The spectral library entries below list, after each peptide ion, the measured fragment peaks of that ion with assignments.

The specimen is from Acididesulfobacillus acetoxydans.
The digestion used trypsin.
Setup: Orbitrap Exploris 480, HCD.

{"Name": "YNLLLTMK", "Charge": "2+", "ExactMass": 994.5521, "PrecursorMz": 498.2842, "data": [[102.056, 0.03], [104.054, 0.03, "M immonium"], [110.073, 0.03], [117.836, 0.02], [119.050, 0.04], [120.082, 0.15], [129.103, 0.13, "y1-H2O+"], [130.088, 0.05, "y1-NH3+"], [130.110, 0.02], [136.076, 1.00, "Y immonium"], [147.045, 0.02], [147.115, 0.13, "y1+"], [175.121, 0.03], [181.098, 0.04], [191.082, 0.02], [197.128, 0.02, "internal LT-H2O"], [199.182, 0.04, "internal LL-CO"], [200.141, 0.03, "internal NL-CO"], [201.123, 0.02], [205.101, 0.02], [212.550, 0.02], [215.140, 0.03, "internal LT"], [219.150, 0.15], [227.178, 0.05, "internal LL"], [228.137, 0.06, "internal NL"], [229.121, 0.02], [233.094, 0.20], [247.145, 0.12], [250.120, 0.07, "a2+"], [261.090, 0.08, "b2-NH3+"], [278.116, 0.36, "b2+"], [278.156, 0.12, "y2+"], [300.158, 0.06], [314.174, 0.03], [328.227, 0.04, "internal LLT"], [328.334, 0.02], [341.220, 0.04, "internal NLL"], [346.176, 0.11], [357.156, 0.03], [361.190, 0.02, "y3-H2O+"], [379.204, 0.20, "y3+"], [381.217, 0.05], [391.203, 0.07, "b3+"], [423.297, 0.02], [459.265, 0.11, "internal LLTM"], [474.277, 0.06, "y4-H2O+"], [489.162, 0.03], [492.288, 0.31, "y4+"], [519.264, 0.03], [537.311, 0.08], [587.355, 0.03], [601.600, 0.02], [605.373, 0.31, "y5+"], [650.392, 0.09], [666.345, 0.05], [683.854, 0.02], [700.441, 0.03, "y6-H2O+"], [718.455, 0.33, "y6+"], [731.407, 0.02], [749.456, 0.14], [815.478, 0.09, "y7-NH3+"], [832.504, 0.25, "y7+"], [896.539, 0.04], [995.954, 0.03]]}
Confidence in the match: very high

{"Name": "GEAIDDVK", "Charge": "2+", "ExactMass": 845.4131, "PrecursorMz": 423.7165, "data": [[102.056, 0.12, "E immonium"], [113.072, 0.01], [124.040, 0.10], [129.103, 0.14, "y1-H2O+"], [130.087, 0.05, "y1-NH3+"], [141.067, 0.53], [142.051, 0.04], [147.114, 0.17, "y1+"], [155.083, 0.03], [157.134, 0.23, "internal AI-CO"], [157.150, 0.02], [159.063, 0.01], [159.077, 0.81, "a2+"], [170.045, 0.02], [173.093, 0.01], [173.130, 0.04], [175.121, 0.03], [185.129, 0.18, "internal AI"], [187.072, 0.75, "b2+"], [187.107, 0.02], [201.124, 0.02], [212.104, 0.01], [228.172, 0.02, "y2-H2O+"], [231.062, 0.02, "internal DD"], [240.099, 0.02, "b3-H2O+"], [240.134, 0.02], [246.182, 0.39, "y2+"], [258.110, 0.14, "b3+"], [295.165, 0.03, "y5++"], [296.163, 0.02], [300.159, 0.03, "internal AID"], [302.139, 0.01], [330.132, 0.03, "internal DDV"], [343.200, 0.02, "y3-H2O+"], [344.147, 0.08, "internal IDD"], [361.210, 0.13, "y3+"], [376.196, 0.03], [401.168, 0.06], [401.230, 0.01], [406.199, 0.03], [414.713, 0.02, "parent-H2O++"], [415.179, 0.19], [416.190, 0.03], [443.218, 0.02, "internal IDDV"], [449.270, 0.07], [458.227, 0.03, "y4-H2O+"], [459.210, 0.01, "y4-NH3+"], [476.238, 0.45, "y4+"], [486.258, 0.09], [489.279, 0.03], [506.293, 0.03], [514.253, 0.05], [516.293, 0.05], [549.293, 0.01], [583.239, 0.03, "b6-H2O+"], [589.322, 0.36, "y5+"], [643.356, 0.02], [645.332, 0.09], [660.359, 1.00, "y6+"], [660.505, 0.02], [714.362, 0.02], [732.379, 0.23], [742.360, 0.02], [771.393, 0.02, "y7-H2O+"]]}
Confidence in the match: very high

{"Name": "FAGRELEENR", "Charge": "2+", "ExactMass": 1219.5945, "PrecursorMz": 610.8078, "data": [[110.072, 0.17], [112.087, 0.09, "R-NH3 immonium"], [115.087, 0.06], [120.081, 0.44, "F immonium"], [129.103, 0.32], [152.707, 0.05], [158.093, 0.05, "y1-NH3+"], [175.120, 0.42, "y1+"], [183.114, 0.06], [191.120, 0.25, "a2+"], [200.141, 0.09], [219.113, 0.21, "b2+"], [255.111, 0.08], [269.127, 0.08], [272.136, 0.14, "y2-NH3+"], [282.121, 0.06], [289.163, 0.92, "y2+"], [325.152, 0.08], [337.164, 0.06], [348.691, 0.05], [396.192, 0.07], [418.207, 0.27, "y3+"], [432.239, 0.09, "b4+"], [464.728, 0.08, "y7-NH3++"], [501.756, 0.09, "y8++"], [528.758, 0.06, "y9-NH3++"], [529.774, 0.06], [534.283, 0.07], [534.618, 0.08], [538.778, 0.08], [547.246, 0.07, "y4+"], [559.320, 0.07], [561.283, 0.10, "b5+"], [581.287, 0.07], [588.308, 0.05], [589.791, 0.09], [593.292, 0.43], [593.786, 0.30], [601.802, 0.38, "parent-H2O++"], [602.297, 1.00, "parent-NH3++"], [602.807, 0.57], [652.339, 0.06], [660.331, 0.18, "y5+"], [674.371, 0.06, "b6+"], [696.384, 0.28], [739.377, 0.22], [771.369, 0.07, "y6-H2O+"], [789.375, 0.29, "y6+"], [800.919, 0.08], [803.409, 0.43, "b7+"], [809.470, 0.18], [852.464, 0.10], [880.505, 0.09], [904.451, 0.19], [932.455, 0.77, "b8+"], [939.496, 0.21], [942.486, 0.06], [959.531, 0.07], [968.452, 0.07], [985.479, 0.42, "y8-NH3+"], [994.546, 0.26], [1046.489, 0.32, "b9+"], [1056.516, 0.15, "y9-NH3+"], [1064.508, 0.19]]}
Confidence in the match: very high

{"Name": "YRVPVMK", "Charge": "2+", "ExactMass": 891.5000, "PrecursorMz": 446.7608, "data": [[102.056, 0.18], [104.053, 0.52, "M immonium"], [110.072, 0.31], [112.088, 0.05, "R-NH3 immonium"], [115.087, 0.05], [120.081, 0.39], [129.103, 0.87, "y1-H2O+"], [130.087, 0.41, "y1-NH3+"], [136.076, 0.67, "Y immonium"], [147.114, 0.75, "y1+"], [147.127, 0.05], [171.150, 0.38], [173.129, 0.05], [175.120, 0.18], [187.145, 0.08], [193.098, 0.37], [197.130, 0.06, "internal VP"], [199.145, 0.08], [215.142, 0.04], [216.099, 0.05], [234.146, 0.09], [258.651, 0.09, "b4++"], [260.199, 0.06], [278.154, 0.27, "y2+"], [281.673, 0.07], [294.190, 0.08], [303.148, 0.10, "b2-NH3+"], [320.174, 0.09, "b2+"], [364.160, 0.05], [402.215, 0.06, "b3-NH3+"], [419.243, 0.27, "b3+"], [421.730, 0.06], [422.230, 0.14], [425.216, 0.06], [437.247, 0.07], [450.260, 0.06], [474.275, 0.06, "y4+"], [479.274, 0.05], [512.249, 0.10], [532.788, 0.04], [533.309, 0.06], [543.793, 0.04], [573.342, 0.06, "y5+"], [586.803, 0.05], [587.384, 0.40], [587.808, 0.06], [588.377, 0.09], [612.811, 0.06], [615.366, 1.00, "b5+"], [633.336, 0.07], [671.340, 0.28], [677.332, 0.04], [691.356, 0.08], [692.352, 0.13], [693.348, 0.43], [701.425, 0.16], [718.414, 0.40, "a6+"], [719.407, 0.09], [746.405, 0.53, "b6+"], [764.423, 0.10], [774.443, 0.07], [792.418, 0.23], [793.410, 0.10], [838.481, 0.05]]}
Confidence in the match: high